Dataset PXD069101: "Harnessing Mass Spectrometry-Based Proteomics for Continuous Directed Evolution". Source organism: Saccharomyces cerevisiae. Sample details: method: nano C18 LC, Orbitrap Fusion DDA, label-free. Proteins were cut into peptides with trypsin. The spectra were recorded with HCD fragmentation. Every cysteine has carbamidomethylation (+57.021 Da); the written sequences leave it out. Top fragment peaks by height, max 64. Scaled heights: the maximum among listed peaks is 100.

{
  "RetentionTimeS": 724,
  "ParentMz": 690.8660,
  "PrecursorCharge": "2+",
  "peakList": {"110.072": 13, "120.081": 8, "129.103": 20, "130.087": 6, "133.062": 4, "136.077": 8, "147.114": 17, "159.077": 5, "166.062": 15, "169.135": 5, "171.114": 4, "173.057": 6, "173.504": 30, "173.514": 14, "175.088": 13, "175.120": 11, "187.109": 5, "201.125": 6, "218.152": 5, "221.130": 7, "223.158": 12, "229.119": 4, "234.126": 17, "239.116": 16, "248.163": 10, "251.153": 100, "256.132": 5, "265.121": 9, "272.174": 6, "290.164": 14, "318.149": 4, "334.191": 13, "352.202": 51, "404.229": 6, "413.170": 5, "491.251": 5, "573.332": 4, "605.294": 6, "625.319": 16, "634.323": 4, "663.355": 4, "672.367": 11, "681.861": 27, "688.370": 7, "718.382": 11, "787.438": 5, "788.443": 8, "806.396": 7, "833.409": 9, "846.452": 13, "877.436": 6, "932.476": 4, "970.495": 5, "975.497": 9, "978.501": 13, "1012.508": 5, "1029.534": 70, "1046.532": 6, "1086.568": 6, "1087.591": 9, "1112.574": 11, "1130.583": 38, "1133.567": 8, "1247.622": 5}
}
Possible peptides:
- LHTPVDLNNETK, 99%
Modified residues: none
Molecular formula: C59H97N17O21
Explained intensity: 60%
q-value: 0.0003
Neutral mass: 1379.717 Da
Peptide ends: one end was not made by the enzyme
Peak assignments: 110.07: immonium H, 129.10: y1-H2O, 130.09: y1-NH3, 147.11: y1, 201.13: int DL-CO, 223.16: a2, 229.12: int DL, 239.12: int HT, 248.16: y2, 251.15: b2, 334.19: b3-H2O, 352.20: b3, 491.25: y4, 605.29: y5, 625.32: y11-H2O²⁺, 634.32: y11²⁺, 663.36: b6, 681.86: p-H2O²⁺, 718.38: y6, 833.41: y7, 932.48: y8, 1012.51: y9-NH3, 1029.53: y9, 1112.57: y10-H2O, 1130.58: y10, 1133.57: b10